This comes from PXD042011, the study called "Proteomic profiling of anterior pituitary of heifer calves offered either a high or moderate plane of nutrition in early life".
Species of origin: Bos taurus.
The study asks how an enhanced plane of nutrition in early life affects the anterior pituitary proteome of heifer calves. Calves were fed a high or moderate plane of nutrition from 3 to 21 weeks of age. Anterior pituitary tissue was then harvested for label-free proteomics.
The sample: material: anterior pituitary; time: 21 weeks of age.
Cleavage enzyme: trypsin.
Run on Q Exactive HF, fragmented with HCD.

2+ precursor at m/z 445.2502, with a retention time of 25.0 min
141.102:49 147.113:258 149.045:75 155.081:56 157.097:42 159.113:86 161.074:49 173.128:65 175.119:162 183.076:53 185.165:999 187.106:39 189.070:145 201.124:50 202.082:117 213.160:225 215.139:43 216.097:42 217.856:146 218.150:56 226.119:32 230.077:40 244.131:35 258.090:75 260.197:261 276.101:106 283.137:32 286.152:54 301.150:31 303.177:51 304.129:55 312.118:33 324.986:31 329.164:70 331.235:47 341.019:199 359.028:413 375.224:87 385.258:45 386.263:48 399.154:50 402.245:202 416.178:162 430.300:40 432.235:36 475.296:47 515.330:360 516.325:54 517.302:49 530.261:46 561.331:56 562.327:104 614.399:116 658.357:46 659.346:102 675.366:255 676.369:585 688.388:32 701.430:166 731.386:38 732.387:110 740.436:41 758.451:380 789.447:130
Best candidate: MGSVLVQR
Match probability: 99%
Lower-ranked matches: none found
Modified residues: none
Monoisotopic mass: 888.4851 Da
Matched intensity: 26%
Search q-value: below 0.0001
Precursor neutral mass: 888.486 Da
Matched peaks:
ion	m/z
y1+	175.119
y2+	303.177
y3+	402.245
y4+	515.330
y5+	614.399
y6+	701.430
y7+	758.451
b2+	189.070
b3+	276.101
y2-NH3+	286.152
y7-H2O+	740.436
b3-H2O+	258.090
a2+	161.074
int. GSV-H2O	226.119
int. GSV	244.131